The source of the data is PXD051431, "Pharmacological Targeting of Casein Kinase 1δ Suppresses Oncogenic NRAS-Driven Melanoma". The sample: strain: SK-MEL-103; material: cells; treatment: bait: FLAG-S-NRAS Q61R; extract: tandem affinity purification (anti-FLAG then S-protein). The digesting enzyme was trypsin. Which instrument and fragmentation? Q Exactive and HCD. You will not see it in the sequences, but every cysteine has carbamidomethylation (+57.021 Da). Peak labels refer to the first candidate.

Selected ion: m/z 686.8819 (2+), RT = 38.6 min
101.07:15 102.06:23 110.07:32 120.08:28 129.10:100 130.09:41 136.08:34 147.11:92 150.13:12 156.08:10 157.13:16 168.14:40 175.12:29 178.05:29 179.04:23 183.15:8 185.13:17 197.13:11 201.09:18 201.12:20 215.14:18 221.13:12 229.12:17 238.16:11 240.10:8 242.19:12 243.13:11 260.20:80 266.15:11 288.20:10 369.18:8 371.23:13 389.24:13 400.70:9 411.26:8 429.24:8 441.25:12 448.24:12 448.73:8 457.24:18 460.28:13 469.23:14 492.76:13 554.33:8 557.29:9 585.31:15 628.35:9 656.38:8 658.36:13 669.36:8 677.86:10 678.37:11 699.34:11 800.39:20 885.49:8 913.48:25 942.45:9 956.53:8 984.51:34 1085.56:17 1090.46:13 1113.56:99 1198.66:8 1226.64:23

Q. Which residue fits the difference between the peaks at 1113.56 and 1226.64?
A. The gap is 113.08, which matches leucine or isoleucine (L/I), residue mass 113.08.

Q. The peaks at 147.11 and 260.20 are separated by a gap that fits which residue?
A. Measured gap 113.09 versus residue mass 113.08: a match to leucine or isoleucine (L/I).

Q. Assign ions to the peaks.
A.
y1 +K 147.11
y2 +L 260.20
y3 +E 389.24
y4 +A 460.28
b2 +AL 185.13
b6 699.34
b7 +T 800.39
b7²⁺ 400.70
b8 +L 913.48
b8²⁺ 457.24
b9 +A 984.51
b9²⁺ 492.76
b10 +E 1113.56
b10²⁺ 557.29
b11 +L 1226.64
y1-H2O 129.10
y1-NH3 130.09
y2-H2O 242.19
y3-H2O 371.23
b8-H2O²⁺ 448.24
a2 157.13
a8 885.49
a10 1085.56
int. TL-H2O 197.13
int. AE 201.09
int. TL 215.14
int. EL 243.13
immonium E 102.06

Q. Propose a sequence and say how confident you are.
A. ALRDNETLAELK
Assignment confidence: very high, 99%

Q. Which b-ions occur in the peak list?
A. b2, b6, b7, b8, b9, b10 and b11.

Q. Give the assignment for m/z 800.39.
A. m/z: 800.39 | Ion: b7 | Description: the first 7 residues (ALRDNET), charge 1+